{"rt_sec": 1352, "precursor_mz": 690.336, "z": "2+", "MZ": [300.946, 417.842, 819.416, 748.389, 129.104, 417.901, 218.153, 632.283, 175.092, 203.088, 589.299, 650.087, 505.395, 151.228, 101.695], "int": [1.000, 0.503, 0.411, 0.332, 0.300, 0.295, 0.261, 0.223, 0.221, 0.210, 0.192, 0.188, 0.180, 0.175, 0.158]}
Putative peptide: AMDDKAAQTTEAK
Confidence: probable, 90%
Alternative assignments: nothing close
Modifications: none | Elemental formula: C55H94N16O23S | Theoretical neutral mass: 1378.6398 Da | Intensity explained: 37% | Backbone bonds with an ion: 3 of 12 | Precursor neutral mass: 1378.657 Da | Order not shown by the fragments: A1-M2, D3-A6, A7-E11, A12-K13
Marked peaks: {"y2": 218.153, "y7": 748.389, "y11(2+)": 589.299, "b2": 203.088, "b6": 632.283, "y1-H2O": 129.104, "a2": 175.092}

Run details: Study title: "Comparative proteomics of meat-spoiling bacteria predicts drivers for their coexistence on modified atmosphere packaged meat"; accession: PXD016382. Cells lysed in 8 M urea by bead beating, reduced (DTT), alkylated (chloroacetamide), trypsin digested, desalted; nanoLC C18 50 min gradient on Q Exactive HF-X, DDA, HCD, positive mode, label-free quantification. Experimental condition: material: bacterial cells; medium: meat simulation medium; time: exponential growth phase. Protease used: trypsin. Mass spectrometer: Q Exactive HF-X. Fragmentation method: HCD.